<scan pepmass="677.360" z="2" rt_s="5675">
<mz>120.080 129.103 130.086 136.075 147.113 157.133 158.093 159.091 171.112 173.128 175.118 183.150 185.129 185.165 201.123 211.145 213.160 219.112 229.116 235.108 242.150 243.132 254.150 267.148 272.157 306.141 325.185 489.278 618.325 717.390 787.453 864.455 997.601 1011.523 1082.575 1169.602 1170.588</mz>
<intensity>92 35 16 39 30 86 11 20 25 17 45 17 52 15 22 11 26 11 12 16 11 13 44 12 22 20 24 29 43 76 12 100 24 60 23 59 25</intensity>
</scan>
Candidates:
* ALSAFFVENSLR	0.99
Chemical formula: C62H96N16O18; Matched intensity: 69%; Cleavages seen: 8 of 11; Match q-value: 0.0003; From protein: Conserved oligomeric Golgi complex subunit 6 (Cog6, Q68FP9); Protein's organism: Rattus norvegicus
Peak labels:
m/z 120.080: Imm-F
m/z 157.133: a2
m/z 158.093: y1-NH3
m/z 173.128: int LS-CO
m/z 175.118: y1
m/z 185.129: b2
m/z 201.123: int LS
m/z 219.112: int AF
m/z 229.116: int VE
m/z 254.150: b3-H2O
m/z 272.157: b3
m/z 325.185: b4-H2O
m/z 489.278: y4
m/z 618.325: y5
m/z 717.390: y6
m/z 864.455: y7
m/z 1011.523: y8
m/z 1082.575: y9
m/z 1169.602: y10

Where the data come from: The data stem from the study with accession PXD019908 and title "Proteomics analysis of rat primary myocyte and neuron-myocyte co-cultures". organism=Rattus norvegicus. The study asks how sympathetic neurons affect cardiomyocyte network dynamics and conduction, using neonatal rat cardiomyocyte monocultures and sympathetic stellate neuron–cardiomyocyte co-cultures. Label-free proteomics compared co-cultures with myocyte monocultures. Only the co-culture runs are in this set. Sample details: material: neonatal cardiomyocyte and sympathetic neuron co-culture cells; treatment: co-culture with sympathetic stellate neurons. The protein sample was treated with trypsin for digestion. The instrument in this experiment was Q Exactive.